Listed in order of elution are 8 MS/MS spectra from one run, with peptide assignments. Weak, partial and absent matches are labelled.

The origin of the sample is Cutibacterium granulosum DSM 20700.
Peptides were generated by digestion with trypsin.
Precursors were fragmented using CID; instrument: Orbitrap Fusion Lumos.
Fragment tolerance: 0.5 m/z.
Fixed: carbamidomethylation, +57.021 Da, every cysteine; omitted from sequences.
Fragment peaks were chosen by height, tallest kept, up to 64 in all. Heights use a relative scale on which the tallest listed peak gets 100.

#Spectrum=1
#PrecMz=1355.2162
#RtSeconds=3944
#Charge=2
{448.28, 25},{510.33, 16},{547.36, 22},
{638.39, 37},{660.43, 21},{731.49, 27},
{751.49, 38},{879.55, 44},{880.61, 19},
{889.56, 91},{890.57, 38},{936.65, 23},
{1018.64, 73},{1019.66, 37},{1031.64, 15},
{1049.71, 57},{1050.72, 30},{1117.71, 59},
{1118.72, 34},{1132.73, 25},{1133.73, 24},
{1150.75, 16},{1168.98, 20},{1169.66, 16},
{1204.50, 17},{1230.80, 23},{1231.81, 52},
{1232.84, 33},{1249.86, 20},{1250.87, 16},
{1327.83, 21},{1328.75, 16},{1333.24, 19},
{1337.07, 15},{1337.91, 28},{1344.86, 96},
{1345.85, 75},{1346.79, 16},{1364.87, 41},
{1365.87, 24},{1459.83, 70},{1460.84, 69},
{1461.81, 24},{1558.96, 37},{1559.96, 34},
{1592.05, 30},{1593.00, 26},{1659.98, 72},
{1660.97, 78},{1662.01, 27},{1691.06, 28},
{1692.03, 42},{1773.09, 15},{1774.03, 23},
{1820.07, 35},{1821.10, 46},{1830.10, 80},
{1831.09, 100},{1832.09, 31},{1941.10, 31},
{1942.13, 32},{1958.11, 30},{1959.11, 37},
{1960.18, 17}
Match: TTVAHQLQGLTVDNIVEGTALVESGR isolated at M+1 - 70% or TTVAHQLQGLTVDN(deam)IVEGTALVESGR - 25%
Fragment annotation, taking the likeliest candidate: 448.28 = y4 | 547.36 = y5 | 660.43 = y6 | 731.49 = y7 | 889.56 = y9 | 1018.64 = y10 | 1117.71 = y11 | 1230.80 = y12 | 1344.86 = y13 | 1459.83 = y14 | 1558.96 = y15 | 1659.98 = y16 | 1773.09 = y17 | 1830.10 = y18 | 1958.11 = y19 | 1168.98 = y22++ | 1204.50 = y23++ | 510.33 = b5 | 638.39 = b6 | 751.49 = b7 | 879.55 = b8 | 936.65 = b9 | 1049.71 = b10 | 1150.75 = b11 | 1249.86 = b12 | 1364.87 = b13 | 1592.05 = b15 | 1691.06 = b16 | 1820.07 = b17 | 1327.83 = y13-NH3 | 1031.64 = b10-H2O | 1132.73 = b11-H2O | 1231.81 = b12-H2O | 880.61 = b8 isotope | 890.57 = y9 isotope | 1019.66 = y10 isotope | 1050.72 = b10 isotope | 1118.72 = y11 isotope | 1232.84 = b12-H2O isotope | 1250.87 = b12 isotope | 1328.75 = y13-NH3 isotope | 1365.87 = b13 isotope | 1460.84 = y14 isotope | 1559.96 = y15 isotope | 1593.00 = b15 isotope | 1660.97 = y16 isotope | 1821.10 = b17 isotope | 1831.09 = y18 isotope | 1959.11 = y19 isotope

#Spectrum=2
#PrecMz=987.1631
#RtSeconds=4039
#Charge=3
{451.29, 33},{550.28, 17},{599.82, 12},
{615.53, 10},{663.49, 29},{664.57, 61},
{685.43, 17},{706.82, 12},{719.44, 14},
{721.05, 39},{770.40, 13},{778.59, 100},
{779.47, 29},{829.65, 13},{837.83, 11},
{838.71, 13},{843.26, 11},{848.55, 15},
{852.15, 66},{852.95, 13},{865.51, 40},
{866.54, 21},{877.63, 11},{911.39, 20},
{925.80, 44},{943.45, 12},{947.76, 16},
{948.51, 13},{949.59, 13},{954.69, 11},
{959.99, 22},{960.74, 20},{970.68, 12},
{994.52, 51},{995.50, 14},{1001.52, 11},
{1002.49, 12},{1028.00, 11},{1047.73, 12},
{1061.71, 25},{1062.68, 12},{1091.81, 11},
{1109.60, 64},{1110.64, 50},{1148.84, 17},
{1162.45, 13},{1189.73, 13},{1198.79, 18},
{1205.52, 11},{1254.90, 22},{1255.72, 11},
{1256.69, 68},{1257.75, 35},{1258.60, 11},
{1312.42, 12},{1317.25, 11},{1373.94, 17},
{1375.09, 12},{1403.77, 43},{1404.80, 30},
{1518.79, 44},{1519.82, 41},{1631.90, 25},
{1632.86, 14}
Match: IVLNAAHEVNHEIDFFDESDLVLYR isolated at M+1 - 98%
Intensity explained: 74%
Bonds covered: 16 of 24
Taxon: Cutibacterium granulosum
Fragment annotation: 451.29 = y3 | 550.28 = y4 | 663.49 = y5 | 865.51 = y7 | 994.52 = y8 | 1109.60 = y9 | 1256.69 = y10 | 1403.77 = y11 | 1518.79 = y12 | 1631.90 = y13 | 1317.25 = y22++ | 1373.94 = y23++ | 719.44 = b7 | 848.55 = b8 | 1061.71 = b10 | 1198.79 = b11 | 599.82 = b11++ | 664.57 = b12++ | 721.05 = b13++ | 852.15 = b15++ | 925.80 = b16++ | 1047.73 = b18++ | 1148.84 = b20++ | 1205.52 = b21++ | 1254.90 = b22++ | 778.59 = y6 or b14++ | 949.59 = y15++ or y24+++ | 866.54 = y7 isotope | 995.50 = y8 isotope | 1062.68 = b10 isotope | 1110.64 = y9 isotope | 1257.75 = y10 isotope | 1404.80 = y11 isotope | 1519.82 = y12 isotope | 1632.86 = y13 isotope

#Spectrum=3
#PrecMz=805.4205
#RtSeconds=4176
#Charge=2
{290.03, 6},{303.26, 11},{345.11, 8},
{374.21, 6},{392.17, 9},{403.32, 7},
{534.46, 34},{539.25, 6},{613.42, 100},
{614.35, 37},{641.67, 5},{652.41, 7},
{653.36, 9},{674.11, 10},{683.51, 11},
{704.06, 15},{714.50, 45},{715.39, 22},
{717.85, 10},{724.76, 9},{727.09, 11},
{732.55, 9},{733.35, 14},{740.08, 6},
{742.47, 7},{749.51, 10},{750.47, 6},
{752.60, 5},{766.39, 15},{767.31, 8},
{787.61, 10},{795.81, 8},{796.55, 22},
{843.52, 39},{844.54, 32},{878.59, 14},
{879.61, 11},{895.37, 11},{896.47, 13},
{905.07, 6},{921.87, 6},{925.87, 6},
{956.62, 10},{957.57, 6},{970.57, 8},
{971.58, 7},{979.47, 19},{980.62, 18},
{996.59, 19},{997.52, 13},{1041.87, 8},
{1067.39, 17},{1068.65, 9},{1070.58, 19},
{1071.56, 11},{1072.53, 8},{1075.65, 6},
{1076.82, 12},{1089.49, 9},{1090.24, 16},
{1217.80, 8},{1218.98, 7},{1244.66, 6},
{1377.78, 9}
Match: MIFFNLETPGNIGR isolated at M+1 - 98%
Intensity explained: 52%
Bonds covered: 7 of 13
Taxon: Cutibacterium granulosum
Fragment annotation: 613.42 = y6 | 714.50 = y7 | 843.52 = y8 | 956.62 = y9 | 1070.58 = y10 | 1217.80 = y11 | 392.17 = b3 | 539.25 = b4 | 653.36 = b5 | 766.39 = b6 | 895.37 = b7 | 996.59 = b8 | 1377.78 = b12 | 674.11 = y12-H2O++ | 374.21 = b3-H2O | 749.51 = b6-NH3 | 979.47 = b8-NH3 | 1075.65 = b9-H2O | 614.35 = y6 isotope | 715.39 = y7 isotope | 750.47 = b6-NH3 isotope | 767.31 = b6 isotope | 957.57 = y9 isotope | 997.52 = b8 isotope | 1071.56 = y10 isotope | 1218.98 = y11 isotope

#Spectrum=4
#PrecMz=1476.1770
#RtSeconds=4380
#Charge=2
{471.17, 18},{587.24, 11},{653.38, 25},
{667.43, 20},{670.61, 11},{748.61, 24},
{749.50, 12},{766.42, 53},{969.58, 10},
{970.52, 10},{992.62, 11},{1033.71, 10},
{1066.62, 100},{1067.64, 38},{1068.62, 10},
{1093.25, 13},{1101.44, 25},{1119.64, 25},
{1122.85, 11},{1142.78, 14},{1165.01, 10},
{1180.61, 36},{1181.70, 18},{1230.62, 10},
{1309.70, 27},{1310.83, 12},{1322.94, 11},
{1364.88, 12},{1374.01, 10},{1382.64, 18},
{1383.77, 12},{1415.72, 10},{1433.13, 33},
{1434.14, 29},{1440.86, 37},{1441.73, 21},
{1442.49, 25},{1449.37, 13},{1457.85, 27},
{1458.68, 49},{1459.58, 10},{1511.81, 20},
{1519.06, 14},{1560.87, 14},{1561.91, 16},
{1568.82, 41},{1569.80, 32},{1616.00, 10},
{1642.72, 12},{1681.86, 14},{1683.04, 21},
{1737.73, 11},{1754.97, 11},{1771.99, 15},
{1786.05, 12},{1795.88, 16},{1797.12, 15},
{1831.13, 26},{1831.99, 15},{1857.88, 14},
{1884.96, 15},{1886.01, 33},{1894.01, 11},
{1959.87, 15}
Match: YDQIFVPEYN(deam)LGAMENPGCVTFTER - 65% or YDQIFVPEYNLGAMENPGCVTFTER isolated at M+1 - 25%
Fragment annotation, taking the likeliest candidate: 653.38 = y5 | 969.58 = y8 | 1066.62 = y9 | 1180.61 = y10 | 1309.70 = y11 | 1568.82 = y14 | 1681.86 = y15 | 1959.87 = y17 | 667.43 = b5 | 766.42 = b6 | 992.62 = b8 | 1383.77 = b11 | 1642.72 = b14 | 1771.99 = b15 | 1886.01 = b16 | 1754.97 = b15-NH3 | 1440.86 = y12 or b12 | 1511.81 = y13 or b13 | 1067.64 = y9 isotope | 1181.70 = y10 isotope | 1310.83 = y11 isotope | 1569.80 = y14 isotope

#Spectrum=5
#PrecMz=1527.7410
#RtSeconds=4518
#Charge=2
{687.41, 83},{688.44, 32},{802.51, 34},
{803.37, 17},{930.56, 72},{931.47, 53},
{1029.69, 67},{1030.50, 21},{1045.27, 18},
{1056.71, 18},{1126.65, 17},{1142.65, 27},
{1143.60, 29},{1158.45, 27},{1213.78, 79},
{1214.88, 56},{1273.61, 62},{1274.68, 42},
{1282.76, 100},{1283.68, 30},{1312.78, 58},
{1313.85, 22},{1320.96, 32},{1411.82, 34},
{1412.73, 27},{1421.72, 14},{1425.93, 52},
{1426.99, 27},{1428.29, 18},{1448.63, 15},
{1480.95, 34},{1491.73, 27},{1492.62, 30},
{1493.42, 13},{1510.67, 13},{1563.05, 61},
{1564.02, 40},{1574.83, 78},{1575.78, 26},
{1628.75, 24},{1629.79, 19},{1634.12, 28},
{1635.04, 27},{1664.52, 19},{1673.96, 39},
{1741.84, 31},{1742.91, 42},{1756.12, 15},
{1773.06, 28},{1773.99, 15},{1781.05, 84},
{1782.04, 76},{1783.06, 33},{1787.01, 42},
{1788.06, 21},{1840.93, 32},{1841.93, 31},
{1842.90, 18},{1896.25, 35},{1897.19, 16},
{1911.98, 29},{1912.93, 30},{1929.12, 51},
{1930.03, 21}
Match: AEYGEHDENIDFAHLVAIVGADAAEQLR isolated at M+1 - 99%
Intensity explained: 60%
Bonds covered: 11 of 27
Fragment annotation: 802.51 = y7 | 930.56 = y9 | 1029.69 = y10 | 1142.65 = y11 | 1213.78 = y12 | 1312.78 = y13 | 1425.93 = y14 | 1563.05 = y15 | 1634.12 = y16 | 1781.05 = y17 | 1896.25 = y18 | 1158.45 = b10 | 1273.61 = b11 | 1491.73 = b13 | 1628.75 = b14 | 1741.84 = b15 | 1840.93 = b16 | 1911.98 = b17 | 687.41 = b6 or y6 | 1126.65 = b21++ or y21++ | 803.37 = y7 isotope | 1030.50 = y10 isotope | 1214.88 = y12 isotope | 1274.68 = b11 isotope | 1313.85 = y13 isotope | 1426.99 = y14 isotope | 1492.62 = b13 isotope | 1564.02 = y15 isotope | 1629.79 = b14 isotope | 1635.04 = y16 isotope | 1782.04 = y17 isotope | 1841.93 = b16 isotope | 1897.19 = y18 isotope | 1912.93 = b17 isotope

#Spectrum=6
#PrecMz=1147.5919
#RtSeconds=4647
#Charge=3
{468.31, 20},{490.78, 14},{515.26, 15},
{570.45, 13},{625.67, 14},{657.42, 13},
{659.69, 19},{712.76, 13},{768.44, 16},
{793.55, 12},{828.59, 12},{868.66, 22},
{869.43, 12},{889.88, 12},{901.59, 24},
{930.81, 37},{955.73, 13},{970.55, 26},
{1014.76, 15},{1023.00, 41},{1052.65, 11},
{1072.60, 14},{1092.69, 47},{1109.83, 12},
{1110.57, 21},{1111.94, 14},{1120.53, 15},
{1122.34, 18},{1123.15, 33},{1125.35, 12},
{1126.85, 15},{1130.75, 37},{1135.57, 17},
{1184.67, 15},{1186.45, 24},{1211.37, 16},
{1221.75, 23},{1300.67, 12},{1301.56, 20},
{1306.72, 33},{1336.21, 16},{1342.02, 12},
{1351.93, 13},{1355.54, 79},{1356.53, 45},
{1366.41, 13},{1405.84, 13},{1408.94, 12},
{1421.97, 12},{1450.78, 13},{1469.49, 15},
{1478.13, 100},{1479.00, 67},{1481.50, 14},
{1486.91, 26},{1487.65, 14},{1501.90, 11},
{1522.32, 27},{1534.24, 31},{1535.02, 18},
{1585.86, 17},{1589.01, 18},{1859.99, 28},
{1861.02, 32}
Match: LLATSPQESAAQVMNDVVVGSHLDEEAVLAFAK isolated at M+1 - 85% or other - 15%
Intensity explained: 26%
Bonds covered: 10 of 32
Taxon: Cutibacterium granulosum
Fragment annotation: 1092.69 = y10 | 1486.91 = y14 | 1585.86 = y15 | 793.55 = y15++ | 1072.60 = y20++ | 1122.34 = y21++ | 1186.45 = y22++ | 1221.75 = y23++ | 1300.67 = y25++ | 1478.13 = y28++ | 1014.76 = y29+++ | 468.31 = b5-H2O | 970.55 = a10 | 1109.83 = y32+++ or b22-NH3++

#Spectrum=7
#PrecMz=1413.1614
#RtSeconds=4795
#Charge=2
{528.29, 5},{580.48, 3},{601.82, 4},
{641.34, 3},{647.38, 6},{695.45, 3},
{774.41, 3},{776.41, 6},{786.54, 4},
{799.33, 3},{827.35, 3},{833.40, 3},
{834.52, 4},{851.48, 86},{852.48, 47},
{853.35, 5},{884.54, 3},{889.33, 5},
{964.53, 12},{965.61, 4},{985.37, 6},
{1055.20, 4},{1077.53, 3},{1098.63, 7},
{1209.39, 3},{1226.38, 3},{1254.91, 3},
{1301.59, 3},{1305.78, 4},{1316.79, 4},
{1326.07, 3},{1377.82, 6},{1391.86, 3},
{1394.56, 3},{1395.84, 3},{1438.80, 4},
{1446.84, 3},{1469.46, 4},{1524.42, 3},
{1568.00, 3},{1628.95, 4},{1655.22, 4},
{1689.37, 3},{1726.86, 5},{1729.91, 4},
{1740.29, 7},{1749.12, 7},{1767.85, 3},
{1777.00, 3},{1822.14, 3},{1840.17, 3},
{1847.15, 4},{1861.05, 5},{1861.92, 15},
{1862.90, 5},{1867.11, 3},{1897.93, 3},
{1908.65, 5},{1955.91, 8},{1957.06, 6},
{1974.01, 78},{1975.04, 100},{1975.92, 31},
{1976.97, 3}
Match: EMSLIGMHGSLTDDEMLIPLLYCEG isolated at M+1 - 90%
Intensity explained: 61%
Bonds covered: 5 of 24
Fragment annotation: 528.29 = y4 | 641.34 = y5 | 851.48 = y7 | 964.53 = y8 | 1077.53 = y9 | 1861.05 = b17 | 1974.01 = b18 | 833.40 = y7-H2O | 1729.91 = b16-H2O | 1955.91 = b18-H2O | 852.48 = y7 isotope | 965.61 = y8 isotope | 1957.06 = b18-H2O isotope | 1975.04 = b18 isotope

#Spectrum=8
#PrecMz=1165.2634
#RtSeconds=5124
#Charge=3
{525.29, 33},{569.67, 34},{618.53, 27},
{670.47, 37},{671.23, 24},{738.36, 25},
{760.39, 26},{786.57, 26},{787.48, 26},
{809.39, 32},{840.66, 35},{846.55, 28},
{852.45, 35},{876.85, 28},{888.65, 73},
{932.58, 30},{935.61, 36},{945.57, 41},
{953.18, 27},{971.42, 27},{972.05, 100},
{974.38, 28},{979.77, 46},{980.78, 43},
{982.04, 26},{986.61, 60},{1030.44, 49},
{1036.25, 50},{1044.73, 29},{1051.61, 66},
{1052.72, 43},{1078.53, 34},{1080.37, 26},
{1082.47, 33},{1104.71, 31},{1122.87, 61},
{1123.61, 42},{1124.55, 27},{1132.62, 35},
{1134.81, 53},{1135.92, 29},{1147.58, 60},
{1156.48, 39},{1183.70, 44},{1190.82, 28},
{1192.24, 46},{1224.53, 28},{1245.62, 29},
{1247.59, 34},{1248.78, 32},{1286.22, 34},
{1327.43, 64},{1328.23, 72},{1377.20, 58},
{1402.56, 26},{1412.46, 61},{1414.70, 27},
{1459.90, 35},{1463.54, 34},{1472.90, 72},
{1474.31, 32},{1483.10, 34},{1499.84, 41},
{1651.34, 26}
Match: TQLLLTAVGVDHPGFVAAMSTTVAEHGGN(deam)WLGSR - 55% or TQLLLTAVGVDHPGFVAAMSTTVAEHGGNWLGSR isolated at M+1 - 30% or other - 15%
Taxon: Cutibacterium granulosum
Fragment annotation, taking the likeliest candidate: 618.53 = y5 | 1123.61 = y22++ | 1192.24 = y23++ | 1327.43 = y26++ | 1377.20 = y27++ | 1463.54 = y29++ | 670.47 = b6 | 840.66 = b8 | 1402.56 = b14 | 1078.53 = b32+++ | 1651.34 = b33-H2O++